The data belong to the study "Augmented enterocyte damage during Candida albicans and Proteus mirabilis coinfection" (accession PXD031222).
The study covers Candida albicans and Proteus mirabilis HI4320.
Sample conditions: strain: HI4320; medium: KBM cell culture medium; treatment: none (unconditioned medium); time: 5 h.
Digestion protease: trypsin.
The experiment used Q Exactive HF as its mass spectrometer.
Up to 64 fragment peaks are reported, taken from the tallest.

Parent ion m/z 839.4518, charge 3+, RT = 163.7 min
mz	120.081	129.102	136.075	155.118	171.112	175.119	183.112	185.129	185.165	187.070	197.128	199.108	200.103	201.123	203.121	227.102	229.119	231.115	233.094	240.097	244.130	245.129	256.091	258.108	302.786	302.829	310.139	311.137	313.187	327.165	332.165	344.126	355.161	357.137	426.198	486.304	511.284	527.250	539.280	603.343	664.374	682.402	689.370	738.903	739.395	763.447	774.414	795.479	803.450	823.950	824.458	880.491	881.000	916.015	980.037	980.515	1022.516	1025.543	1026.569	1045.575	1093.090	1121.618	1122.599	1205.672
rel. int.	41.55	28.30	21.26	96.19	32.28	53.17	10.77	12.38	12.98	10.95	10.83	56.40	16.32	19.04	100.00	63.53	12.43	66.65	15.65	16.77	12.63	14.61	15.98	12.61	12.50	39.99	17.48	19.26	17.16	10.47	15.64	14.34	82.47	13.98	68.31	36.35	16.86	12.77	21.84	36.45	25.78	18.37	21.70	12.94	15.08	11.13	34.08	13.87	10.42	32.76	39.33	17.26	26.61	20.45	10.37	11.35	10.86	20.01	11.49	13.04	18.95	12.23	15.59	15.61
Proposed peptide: VMTPEQAIVAGVDYMVIGRPITR
Certainty: almost certain
Runners-up: none
PTMs: none
Monoisotopic mass: 2515.3291 Da
Explained intensity: 49%
Bond coverage: 11 of 22
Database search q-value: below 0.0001
Species: Proteus mirabilis
Measured neutral mass: 2515.334 Da
Residues the ladder does not order: V1-M2, P4-E5, G11-D13, Y14-R19, P20-T22
What each peak is: 136.08 -> immonium Y, 175.12 -> y1, 203.12 -> a2, 231.12 -> b2, 313.19 -> y5-NH3++, 332.17 -> b3, 355.16 -> int. PEQ, 426.20 -> int. PEQA, 486.30 -> y4, 539.28 -> int. PEQAI, 603.34 -> y10++, 682.40 -> y6-NH3, 738.90 -> y13++, 774.41 -> y14++, 795.48 -> y7-NH3, 823.95 -> y15++, 824.46 -> y15++ iso1, 880.49 -> y16++, 881.00 -> y16++ iso1, 916.02 -> y17++, 980.04 -> y18++, 1022.52 -> b10-H2O, 1093.09 -> y20++, 1205.67 -> y10